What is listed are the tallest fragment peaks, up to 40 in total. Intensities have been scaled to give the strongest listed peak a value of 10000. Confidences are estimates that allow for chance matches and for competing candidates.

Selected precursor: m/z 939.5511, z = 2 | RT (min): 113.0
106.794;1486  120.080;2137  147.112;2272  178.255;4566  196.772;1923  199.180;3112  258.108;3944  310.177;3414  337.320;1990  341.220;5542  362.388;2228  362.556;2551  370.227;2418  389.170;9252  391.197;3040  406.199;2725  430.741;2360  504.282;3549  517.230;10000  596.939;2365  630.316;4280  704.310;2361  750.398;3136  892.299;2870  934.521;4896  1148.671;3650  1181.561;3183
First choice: IINYLLTLAITTVTNSK, probability 0.90
Modified residues: none
Theoretical neutral mass: 1877.0874 Da
Error: +0.2 ppm
Intensity explained: 31%
Bonds covered: 6 of 16
Neutral mass: 1877.088 Da
Order not shown by the fragments: I1-N3, T7-L8, A9-I10, T11-S16
Annotation:
147.112 → y1
199.180 → a2
341.220 → b3
391.197 → internal INY
504.282 → b4
750.398 → y7
934.521 → y9
1148.671 → y11

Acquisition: Proteolysis: trypsin. Fragmentation by HCD.